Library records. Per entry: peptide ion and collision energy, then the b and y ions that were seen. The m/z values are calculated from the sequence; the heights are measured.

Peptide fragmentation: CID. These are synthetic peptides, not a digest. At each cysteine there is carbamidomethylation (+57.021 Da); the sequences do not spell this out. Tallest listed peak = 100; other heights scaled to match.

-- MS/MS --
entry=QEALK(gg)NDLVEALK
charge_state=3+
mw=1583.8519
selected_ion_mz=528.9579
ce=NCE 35
258.108	3 = b2;
260.197	4 = y2;
280.176	3 = y5++;
329.146	2 = b3;
331.234	6 = y3;
336.718	4 = y6++;
342.687	3 = b5++;
394.232	1 = y7++;
399.709	1 = b6++;
442.230	11 = b4;
451.253	9 = y8++;
457.222	8 = b7++;
460.277	41 = y4;
513.764	5 = b8++;
559.345	100 = y5;
563.299	11 = b9++;
572.322	25 = y9++;
627.820	1 = b10++;
628.864	5 = y10++;
663.338	1 = b11++;
664.383	15 = y11++;
672.429	45 = y6;
684.367	4 = b5;
719.880	3 = b12++;
728.904	2 = y12++;
787.456	15 = y7;
901.499	12 = y8

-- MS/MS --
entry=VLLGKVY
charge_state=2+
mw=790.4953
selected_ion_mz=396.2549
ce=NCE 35
182.081	3 = y1;
213.160	43 = b2;
233.637	2 = y4++;
281.150	2 = y2;
290.179	2 = y5++;
326.244	7 = b3;
346.721	3 = y6++;
466.266	16 = y4;
579.350	100 = y5;
610.429	4 = b6;
692.434	3 = y6

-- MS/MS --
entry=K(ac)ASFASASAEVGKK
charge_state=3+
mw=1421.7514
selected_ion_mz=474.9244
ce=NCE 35
147.113	2 = y1;
216.152	1 = y4++;
242.150	11 = b2;
275.208	1 = y2;
316.192	2 = y6++;
317.663	3 = b6++;
329.182	3 = b3;
332.229	4 = y3;
353.182	2 = b7++;
359.708	9 = y7++;
395.227	6 = y8++;
396.698	3 = b8++;
431.298	10 = y4;
432.217	3 = b9++;
438.743	3 = y9++;
496.738	1 = b10++;
546.272	1 = b11++;
547.287	9 = b5;
560.340	10 = y5;
574.783	4 = b12++;
591.312	100 = y12++;
626.830	23 = y13++;
631.377	8 = y6;
634.320	4 = b6;
638.830	2 = b13++;
705.357	3 = b7;
718.409	11 = y7;
789.446	2 = y8;
792.389	1 = b8;
876.479	2 = y9;
947.516	1 = y10;
992.468	1 = b10

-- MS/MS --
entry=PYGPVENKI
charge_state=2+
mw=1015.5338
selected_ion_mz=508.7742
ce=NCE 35
260.197	5 = y2;
261.123	27 = b2;
318.145	19 = b3;
350.205	2 = y6++;
374.240	18 = y3;
378.716	3 = y7++;
415.198	2 = b4;
443.227	19 = b8++;
460.248	8 = y8++;
503.282	3 = y4;
514.266	19 = b5;
602.351	2 = y5;
643.309	21 = b6;
699.404	20 = y6;
756.425	100 = y7;
757.352	43 = b7;
885.446	16 = b8;
919.488	15 = y8

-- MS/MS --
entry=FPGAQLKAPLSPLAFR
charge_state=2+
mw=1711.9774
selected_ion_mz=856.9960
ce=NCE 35
373.187	2 = b4;
393.224	1 = y3;
450.769	1 = y8++;
486.287	1 = y9++;
501.246	7 = b5;
550.335	2 = y10++;
603.361	10 = y5;
604.345	3 = b12++;
614.330	16 = b6;
670.906	2 = y12++;
690.393	8 = y6;
706.425	7 = y13++;
734.935	21 = y14++;
742.425	28 = b7;
769.940	1 = b15++;
783.462	25 = y15++;
803.477	4 = y7;
813.462	36 = b8;
900.530	100 = y8;
971.567	81 = y9;
1023.599	4 = b10;
1099.662	42 = y10;
1110.631	5 = b11;
1212.746	16 = y11;
1320.767	1 = b13;
1340.805	5 = y12;
1391.805	1 = b14;
1468.863	3 = y14;
1538.873	4 = b15

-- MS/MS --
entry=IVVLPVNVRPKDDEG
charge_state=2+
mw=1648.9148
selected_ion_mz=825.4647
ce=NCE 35
312.228	15 = b3;
425.312	6 = b4;
495.827	2 = b9++;
515.252	2 = y9++;
564.786	1 = y10++;
613.312	41 = y11++;
621.433	4 = b6;
660.284	11 = y6;
665.914	4 = b12++;
669.854	42 = y12++;
719.388	35 = y13++;
723.427	20 = b13++;
735.476	2 = b7;
768.923	8 = y14++;
787.949	11 = b14++;
816.385	12 = y7;
915.453	3 = y8;
990.646	13 = b9;
1029.496	10 = y9;
1128.564	3 = y10;
1215.794	1 = b11;
1225.617	100 = y11;
1338.701	10 = y12;
1437.770	6 = y13

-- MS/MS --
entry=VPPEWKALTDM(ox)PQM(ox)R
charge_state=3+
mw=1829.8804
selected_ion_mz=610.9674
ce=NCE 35
197.128	2 = b2;
547.266	3 = y4;
694.301	3 = y5;
704.839	3 = y11++;
808.435	1 = b7;
809.328	3 = y6;
817.887	100 = y13++;
866.413	2 = y14++